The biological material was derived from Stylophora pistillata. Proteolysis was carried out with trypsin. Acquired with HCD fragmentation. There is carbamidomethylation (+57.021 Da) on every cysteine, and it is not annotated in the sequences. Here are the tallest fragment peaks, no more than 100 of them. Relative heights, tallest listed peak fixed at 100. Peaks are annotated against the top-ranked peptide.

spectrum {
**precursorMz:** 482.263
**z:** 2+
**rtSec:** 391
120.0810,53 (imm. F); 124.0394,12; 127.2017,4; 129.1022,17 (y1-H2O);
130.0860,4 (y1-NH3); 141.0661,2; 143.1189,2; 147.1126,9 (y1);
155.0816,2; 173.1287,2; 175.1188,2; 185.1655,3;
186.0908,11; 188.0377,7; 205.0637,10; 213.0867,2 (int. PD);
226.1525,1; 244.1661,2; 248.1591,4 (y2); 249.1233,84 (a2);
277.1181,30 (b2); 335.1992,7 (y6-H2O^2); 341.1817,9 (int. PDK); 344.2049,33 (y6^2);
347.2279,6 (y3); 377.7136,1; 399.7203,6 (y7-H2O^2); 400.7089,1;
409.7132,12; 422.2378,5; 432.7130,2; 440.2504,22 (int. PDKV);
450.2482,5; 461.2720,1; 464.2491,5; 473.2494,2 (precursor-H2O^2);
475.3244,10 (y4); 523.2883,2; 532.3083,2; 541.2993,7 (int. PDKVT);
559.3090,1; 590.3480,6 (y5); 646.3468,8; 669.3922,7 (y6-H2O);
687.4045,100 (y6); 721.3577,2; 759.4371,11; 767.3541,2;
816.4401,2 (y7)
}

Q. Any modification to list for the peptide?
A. The answer is no.

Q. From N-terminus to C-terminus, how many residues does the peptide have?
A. Residues: 8.

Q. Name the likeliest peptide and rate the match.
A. FEPDKVTK (very high)

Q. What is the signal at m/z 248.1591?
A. The peak at m/z 248.1591 comes from y2, that is, the last 2 residues (TK), charge 1+.

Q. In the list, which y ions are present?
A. y1, y2, y3, y4, y5, y6 and y7.

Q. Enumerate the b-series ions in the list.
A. b2.

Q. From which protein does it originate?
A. non-specific serine/threonine protein kinase (Mapkapk2, A0A2B4SU17), residues 323 to 330.